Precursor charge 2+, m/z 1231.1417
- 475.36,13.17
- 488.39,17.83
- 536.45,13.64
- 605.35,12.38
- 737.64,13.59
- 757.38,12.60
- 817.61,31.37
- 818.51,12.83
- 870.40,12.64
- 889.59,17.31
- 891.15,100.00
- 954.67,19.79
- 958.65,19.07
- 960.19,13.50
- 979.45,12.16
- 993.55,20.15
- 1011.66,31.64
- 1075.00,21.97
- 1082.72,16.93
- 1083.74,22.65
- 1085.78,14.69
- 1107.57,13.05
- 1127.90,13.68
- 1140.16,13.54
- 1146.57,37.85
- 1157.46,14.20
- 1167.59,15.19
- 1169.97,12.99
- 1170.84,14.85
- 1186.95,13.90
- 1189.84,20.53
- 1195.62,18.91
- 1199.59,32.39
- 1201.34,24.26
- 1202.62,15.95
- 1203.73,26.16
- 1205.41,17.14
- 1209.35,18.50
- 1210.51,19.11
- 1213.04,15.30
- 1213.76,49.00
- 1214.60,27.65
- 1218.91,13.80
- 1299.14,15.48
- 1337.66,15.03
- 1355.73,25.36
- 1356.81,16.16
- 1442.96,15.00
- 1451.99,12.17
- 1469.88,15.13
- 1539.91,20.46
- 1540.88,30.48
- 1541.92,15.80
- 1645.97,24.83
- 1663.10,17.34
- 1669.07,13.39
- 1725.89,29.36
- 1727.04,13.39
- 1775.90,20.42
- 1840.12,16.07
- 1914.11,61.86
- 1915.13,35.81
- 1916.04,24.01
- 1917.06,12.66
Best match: LGHDLSLGEALEGSAGHTVELTVR
Est. probability: 99%
Competing matches: none
Modifications: none | Chemical formula: C105H173N31O37 | Calculated monoisotopic mass: 2460.2609 Da | Intensity explained: 25% | Bonds covered: 12 of 23 | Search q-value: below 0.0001 | Stretches of unproven order: L1-G2, H3-L5, S6-L7, E12-S14, T18-E20, L21-R24
What each peak is:
ion	m/z
y22++	1146.57
y9	1011.66
y7	817.61
y17	1725.89
y13	1355.73
y15	1539.91
b10	993.55
y8	954.67
y4	488.39
y10	1082.72
y13 isotope	1356.81
b5	536.45
y17 isotope	1727.04
y16	1669.07
y7 isotope	818.51
b6-H2O	605.35

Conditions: The sample was prepared from Cutibacterium granulosum DSM 20700. The proteins had been digested by trypsin. Mass spectrometer: Orbitrap Fusion Lumos. Fragmentation method: CID. Expect fragment mass errors of up to 0.5 m/z.